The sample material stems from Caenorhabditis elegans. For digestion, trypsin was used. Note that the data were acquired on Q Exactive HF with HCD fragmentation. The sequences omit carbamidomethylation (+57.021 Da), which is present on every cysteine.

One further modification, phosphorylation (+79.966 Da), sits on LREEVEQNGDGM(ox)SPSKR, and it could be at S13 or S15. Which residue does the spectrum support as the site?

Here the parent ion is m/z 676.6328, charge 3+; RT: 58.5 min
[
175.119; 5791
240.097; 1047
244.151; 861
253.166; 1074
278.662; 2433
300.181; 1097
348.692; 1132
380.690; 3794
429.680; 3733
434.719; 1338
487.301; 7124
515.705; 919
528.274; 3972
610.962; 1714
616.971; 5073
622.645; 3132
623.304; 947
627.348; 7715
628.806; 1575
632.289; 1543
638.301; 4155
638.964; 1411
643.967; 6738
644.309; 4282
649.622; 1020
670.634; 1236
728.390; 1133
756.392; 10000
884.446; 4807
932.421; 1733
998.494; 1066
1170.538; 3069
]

y4^2+ at 244.151 and y4 at 487.301 can be explained by S13 but not by S15. Site: S13. Peptide: LREEVEQNGDGM(ox)S(ph)PSKR.

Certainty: high
Fragment ions: y1 175.119, y4^2+ 244.151, b2-17 253.166, y5-98^2+ 278.662, y7-98^2+ 380.690, y7^2+ 429.680, y4 487.301, y9^2+ 515.705, b4 528.274, b5 627.348, parent-98^3+ 643.967, parent-18^3+ 670.634, a6 728.390, b6 756.392, b7 884.446, y9-98 932.421, b8 998.494, b10 1170.538